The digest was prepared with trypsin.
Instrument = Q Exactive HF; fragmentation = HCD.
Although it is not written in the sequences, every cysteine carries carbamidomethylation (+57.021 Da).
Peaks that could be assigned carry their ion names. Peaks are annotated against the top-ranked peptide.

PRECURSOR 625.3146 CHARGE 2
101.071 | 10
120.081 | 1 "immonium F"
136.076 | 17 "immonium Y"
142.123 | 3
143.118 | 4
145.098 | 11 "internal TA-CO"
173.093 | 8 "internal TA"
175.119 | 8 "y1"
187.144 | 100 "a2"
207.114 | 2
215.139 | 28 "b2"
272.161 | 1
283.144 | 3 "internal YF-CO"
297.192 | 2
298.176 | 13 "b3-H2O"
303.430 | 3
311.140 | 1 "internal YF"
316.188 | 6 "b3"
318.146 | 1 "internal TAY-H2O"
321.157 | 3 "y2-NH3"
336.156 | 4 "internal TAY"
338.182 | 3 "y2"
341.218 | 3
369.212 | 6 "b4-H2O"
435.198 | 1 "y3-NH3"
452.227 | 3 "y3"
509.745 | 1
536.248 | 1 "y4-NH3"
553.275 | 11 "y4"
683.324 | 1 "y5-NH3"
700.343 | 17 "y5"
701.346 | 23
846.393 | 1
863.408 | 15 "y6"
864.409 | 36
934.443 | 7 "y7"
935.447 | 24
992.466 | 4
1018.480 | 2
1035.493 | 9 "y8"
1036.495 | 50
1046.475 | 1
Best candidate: TLTAYFTNYR
Reliability: 99%
Runners-up: none in contention
Mods: none
Molecular formula: C58H84N14O17
Calculated mass: 1248.6139 Da
Precursor error: +0.6 ppm
Bond coverage: 8 of 9
Observed mass: 1248.615 Da